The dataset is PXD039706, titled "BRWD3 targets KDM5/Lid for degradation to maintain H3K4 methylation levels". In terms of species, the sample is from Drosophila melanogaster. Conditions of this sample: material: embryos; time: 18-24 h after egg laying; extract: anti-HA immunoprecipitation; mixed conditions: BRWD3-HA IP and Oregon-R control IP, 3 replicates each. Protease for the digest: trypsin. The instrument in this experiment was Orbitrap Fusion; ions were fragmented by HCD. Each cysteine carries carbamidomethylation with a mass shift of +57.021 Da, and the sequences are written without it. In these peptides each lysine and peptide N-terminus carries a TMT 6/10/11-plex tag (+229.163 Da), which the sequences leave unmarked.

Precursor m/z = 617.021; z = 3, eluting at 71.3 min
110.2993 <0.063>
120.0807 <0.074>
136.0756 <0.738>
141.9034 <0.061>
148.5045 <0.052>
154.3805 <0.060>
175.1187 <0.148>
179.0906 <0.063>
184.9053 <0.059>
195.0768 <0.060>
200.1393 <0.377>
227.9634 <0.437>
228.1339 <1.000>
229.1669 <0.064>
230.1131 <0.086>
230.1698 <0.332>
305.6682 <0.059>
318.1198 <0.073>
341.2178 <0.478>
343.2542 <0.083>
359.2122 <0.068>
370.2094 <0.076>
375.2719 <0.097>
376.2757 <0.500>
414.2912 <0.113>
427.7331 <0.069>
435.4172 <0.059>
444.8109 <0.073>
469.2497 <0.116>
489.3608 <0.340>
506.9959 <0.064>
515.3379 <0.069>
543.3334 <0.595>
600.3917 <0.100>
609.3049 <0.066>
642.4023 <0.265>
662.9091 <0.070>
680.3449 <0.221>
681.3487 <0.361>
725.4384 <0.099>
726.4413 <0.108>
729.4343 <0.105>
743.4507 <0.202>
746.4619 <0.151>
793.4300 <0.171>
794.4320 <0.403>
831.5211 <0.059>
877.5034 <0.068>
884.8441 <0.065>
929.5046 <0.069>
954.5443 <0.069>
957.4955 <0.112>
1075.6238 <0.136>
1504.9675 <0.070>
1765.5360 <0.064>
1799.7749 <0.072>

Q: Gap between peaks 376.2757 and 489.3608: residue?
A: Between the peaks lies a gap of 113.0851, matching leucine or isoleucine (L/I), for which the residue mass is 113.0841.

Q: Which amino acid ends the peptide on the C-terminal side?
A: Lysine, K.

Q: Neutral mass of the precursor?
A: 1848.041 Da [(m/z − 1.00728) × 3].

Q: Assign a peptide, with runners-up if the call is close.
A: LAEVTTQMQEIK
Reliability: 99%

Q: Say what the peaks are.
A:
  543.3334 b3
  376.2757 y1
  489.3608 y2
  230.1698 whole tag
  642.4023 b4
  743.4507 b5
  746.4619 y4
  414.2912 b2
  729.4343 y4-17
  600.3917 y3-18
  725.4384 b5-18
  343.2542 b1
  954.5443 b7-18
  515.3379 a3
  877.5034 y5

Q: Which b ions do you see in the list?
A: b1, b2, b3, b4 and b5.

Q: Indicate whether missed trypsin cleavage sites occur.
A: No missed cleavages.

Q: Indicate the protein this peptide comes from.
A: Myosin heavy chain, non-muscle (zip, Q99323), residues 1450 to 1461 (other genes whose proteins hold it: 1).

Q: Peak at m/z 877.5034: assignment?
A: That's y5 at m/z 877.5034, in other words the last 5 residues (MQEIK), charge 1+.